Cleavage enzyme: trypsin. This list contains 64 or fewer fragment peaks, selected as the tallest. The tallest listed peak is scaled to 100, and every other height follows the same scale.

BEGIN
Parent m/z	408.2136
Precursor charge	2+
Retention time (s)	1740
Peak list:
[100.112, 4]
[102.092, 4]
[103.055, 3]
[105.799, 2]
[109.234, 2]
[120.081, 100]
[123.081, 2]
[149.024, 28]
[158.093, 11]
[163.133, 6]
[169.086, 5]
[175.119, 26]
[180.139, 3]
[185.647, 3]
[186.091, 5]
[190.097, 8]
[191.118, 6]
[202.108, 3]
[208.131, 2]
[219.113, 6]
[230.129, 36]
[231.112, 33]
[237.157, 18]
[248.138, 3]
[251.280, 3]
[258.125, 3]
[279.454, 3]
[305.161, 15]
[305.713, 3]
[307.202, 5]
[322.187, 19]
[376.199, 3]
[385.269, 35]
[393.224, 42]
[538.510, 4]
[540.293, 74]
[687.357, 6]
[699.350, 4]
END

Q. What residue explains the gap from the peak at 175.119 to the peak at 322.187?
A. Measured gap 147.068 versus residue mass 147.068: a match to phenylalanine (F).

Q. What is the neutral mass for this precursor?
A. Evaluating 2 × (m/z − 1.00728) gives 814.413 Da.

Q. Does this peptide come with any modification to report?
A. None to report.

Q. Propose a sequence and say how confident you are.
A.
- AGFFAFR - 0.99

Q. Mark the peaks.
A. imm. F at 120.081 | y1-17 at 158.093 | y1 at 175.119 | internal-FA-28 at 191.118 | internal-FA at 219.113 | a3 at 248.138 | b3-18 at 258.125 | y2-17 at 305.161 | y2 at 322.187 | y3-17 at 376.199 | y3 at 393.224 | y4 at 540.293 | y5 at 687.357

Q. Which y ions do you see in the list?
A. y1, y2, y3, y4 and y5.

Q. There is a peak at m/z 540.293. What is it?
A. What appears at m/z 540.293 is y4, namely the last 4 residues (FAFR), charge 1+.